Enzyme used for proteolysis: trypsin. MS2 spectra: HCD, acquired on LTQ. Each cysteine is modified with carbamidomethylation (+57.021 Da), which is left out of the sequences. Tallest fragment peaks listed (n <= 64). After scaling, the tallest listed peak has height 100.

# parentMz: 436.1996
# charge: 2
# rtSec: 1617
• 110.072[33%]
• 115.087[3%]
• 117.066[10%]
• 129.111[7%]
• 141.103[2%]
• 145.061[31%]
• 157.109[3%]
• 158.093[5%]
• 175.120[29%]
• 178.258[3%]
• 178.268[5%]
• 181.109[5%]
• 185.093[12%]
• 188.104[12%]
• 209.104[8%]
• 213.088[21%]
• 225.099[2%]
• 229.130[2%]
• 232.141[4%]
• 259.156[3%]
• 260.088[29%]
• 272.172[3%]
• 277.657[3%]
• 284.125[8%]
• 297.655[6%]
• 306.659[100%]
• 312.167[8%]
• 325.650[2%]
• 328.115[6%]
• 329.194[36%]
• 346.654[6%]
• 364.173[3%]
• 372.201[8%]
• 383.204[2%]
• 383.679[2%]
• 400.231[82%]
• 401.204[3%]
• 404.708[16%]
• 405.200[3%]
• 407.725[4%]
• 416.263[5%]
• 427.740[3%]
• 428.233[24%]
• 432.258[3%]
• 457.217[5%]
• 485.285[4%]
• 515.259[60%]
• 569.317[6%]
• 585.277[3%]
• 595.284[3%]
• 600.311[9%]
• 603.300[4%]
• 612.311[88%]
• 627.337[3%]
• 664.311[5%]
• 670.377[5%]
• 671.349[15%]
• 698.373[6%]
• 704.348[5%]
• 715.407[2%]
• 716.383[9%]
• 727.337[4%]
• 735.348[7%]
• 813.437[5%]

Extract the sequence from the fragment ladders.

Precursor at m/z 436.1996 and 2+, hence neutral mass 870.385 Da.

y ladder, starting at 19.018 for water plus a proton, read from the C-terminus:
y1 175.120: +156.102 = R
y2 232.141: +57.021 = G
y3 329.194: +97.053 = P
y4 400.231: +71.037 = A
y5 515.259: +115.028 = D
y6 612.311: +97.052 = P
y7 727.337: +115.026 = D
The whole peptide (MH+) lies 144.05 above the last y ion, matching a gap that may be G + S (this step gives no order)

The b series goes from the N-terminus, and its starting value is a proton (1.007):
b2 145.061: +144.054 = a gap that may be G + S (this step gives no order)
b3 260.088: +115.027 = D

Result: <144.054>DPDAPGR, incomplete where a mass is shown.

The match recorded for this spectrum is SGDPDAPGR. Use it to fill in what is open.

The gap of 144.054 is SG, calculated 144.053.
The whole peptide comes to 870.383 Da, against 870.385 measured.

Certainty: 0.99
Ion assignments:
117.066,a2+
145.061,b2+
157.109,y1-H2O+
158.093,y1-NH3+
175.120,y1+
185.093,DP-CO internal
213.088,DP internal
232.141,y2+
260.088,b3+
284.125,PDA internal
297.655,y6-H2O++
306.659,y6++
312.167,y3-NH3+
328.115,DPD internal
329.194,y3+
364.173,y7++
383.204,y4-NH3+
383.679,y8-H2O++
400.231,y4+
515.259,y5+
595.284,y6-NH3+
612.311,y6+
727.337,y7+